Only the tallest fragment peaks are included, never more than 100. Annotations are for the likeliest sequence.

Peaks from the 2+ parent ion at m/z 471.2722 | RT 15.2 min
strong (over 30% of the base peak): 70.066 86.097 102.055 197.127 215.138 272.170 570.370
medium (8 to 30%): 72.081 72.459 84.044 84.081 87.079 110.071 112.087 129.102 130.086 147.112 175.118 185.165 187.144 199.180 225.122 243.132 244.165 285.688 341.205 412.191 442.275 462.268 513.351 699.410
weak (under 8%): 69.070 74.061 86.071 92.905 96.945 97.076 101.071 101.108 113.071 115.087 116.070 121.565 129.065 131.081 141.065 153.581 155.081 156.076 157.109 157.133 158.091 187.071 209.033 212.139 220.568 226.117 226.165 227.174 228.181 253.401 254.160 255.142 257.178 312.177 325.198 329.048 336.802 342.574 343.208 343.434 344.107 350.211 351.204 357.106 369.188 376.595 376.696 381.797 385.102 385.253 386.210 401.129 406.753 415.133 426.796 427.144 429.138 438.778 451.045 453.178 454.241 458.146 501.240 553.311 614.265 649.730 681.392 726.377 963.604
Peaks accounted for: {"86.097": "immonium L/I", "215.138": "a2", "70.066": "immonium P", "102.055": "a1", "570.370": "y5", "129.102": "y1-H2O", "699.410": "y6", "84.081": "immonium K-NH3", "112.087": "immonium R-NH3", "147.112": "y1", "341.205": "y6-H2O 2+", "84.044": "immonium E-H2O", "462.268": "precursor-H2O 2+", "243.132": "b2", "513.351": "y4", "225.122": "b2-H2O", "285.688": "y5 2+", "130.086": "y1-NH3", "155.081": "GP internal", "187.071": "EG internal", "257.178": "y4 2+", "350.211": "y6 2+", "406.753": "y7 2+", "101.108": "immonium K"}
Best match: ELEGPLRK
ID confidence: strong
Theoretical neutral mass: 940.5342 Da | Share of listed intensity explained: 52% | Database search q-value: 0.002 | From protein: ATPase (AAA+ superfamily) (NITMOv2_3901, A0A0K2GH46) | Protein positions: 7-14 | Protein's organism: Nitrospira moscoviensis | Residues the ladder does not order: P5-R7

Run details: The specimen is from Nitrospira moscoviensis. Deep discovery proteomics of the nitrite-oxidizing bacterium Nitrospira moscoviensis grown on nitrite in a membrane bioreactor, to confirm expression of a genome-scale metabolic model. A soluble/whole-cell protein digest was split into 8 high pH reversed-phase fractions, and a membrane protein fraction was digested with five protease schemes; each was injected in duplicate. Sample conditions: run type: fraction series; strain: M-1; genome: NZ_CP011801.1; material: cells; medium: NOB mineral salts medium with nitrite; setting: membrane bioreactor, steady state; extract: soluble protein fraction, high pH reversed-phase fractionated; fraction: high pH fraction 2. The proteins underwent trypsin digestion. Data acquired on Q Exactive.